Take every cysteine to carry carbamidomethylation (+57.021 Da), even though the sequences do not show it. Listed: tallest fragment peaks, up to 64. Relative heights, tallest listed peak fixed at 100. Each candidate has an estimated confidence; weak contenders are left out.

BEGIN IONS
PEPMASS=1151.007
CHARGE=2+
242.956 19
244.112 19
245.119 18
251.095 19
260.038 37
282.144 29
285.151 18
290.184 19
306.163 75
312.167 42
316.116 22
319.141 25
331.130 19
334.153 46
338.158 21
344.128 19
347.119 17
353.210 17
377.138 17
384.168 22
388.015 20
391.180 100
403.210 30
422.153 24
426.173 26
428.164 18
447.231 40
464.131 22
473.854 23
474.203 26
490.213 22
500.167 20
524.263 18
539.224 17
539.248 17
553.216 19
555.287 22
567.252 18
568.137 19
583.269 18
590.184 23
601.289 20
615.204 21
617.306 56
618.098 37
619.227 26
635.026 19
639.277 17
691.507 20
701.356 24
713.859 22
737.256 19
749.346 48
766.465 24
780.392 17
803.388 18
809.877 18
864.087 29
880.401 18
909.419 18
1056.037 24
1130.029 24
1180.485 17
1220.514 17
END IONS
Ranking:
* FWLNGLEDDETTMMNIDEK (probable)
Calculated monoisotopic mass: 2299.9977 Da
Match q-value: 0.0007
Measured neutral mass: 2299.999 Da
Order not shown by the fragments: F1-W2, L3-M13, M14-I16, D17-K19
What each peak is: 391.180 y3; 749.346 y6; 334.153 b2; 490.213 MMNI internal

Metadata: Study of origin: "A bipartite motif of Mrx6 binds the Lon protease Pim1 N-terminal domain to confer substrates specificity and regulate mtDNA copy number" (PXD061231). The sample originates from Saccharomyces cerevisiae. The study asks how the Pet20-domain protein Mrx6, with Pet20 and Mam33, regulates mitochondrial DNA copy number in budding yeast through the Lon protease Pim1. Mitochondrial proteomes and immunoprecipitates from wild-type and mutant strains were analysed by LC-MS/MS to find proteins stabilised when the Mrx6-Pim1 interaction is lost. Experimental condition: material: mitochondria. Peptides were generated by digestion with trypsin. Instrument of acquisition: impact II. The software merged each recognised isotope cluster into one peak at charge 1.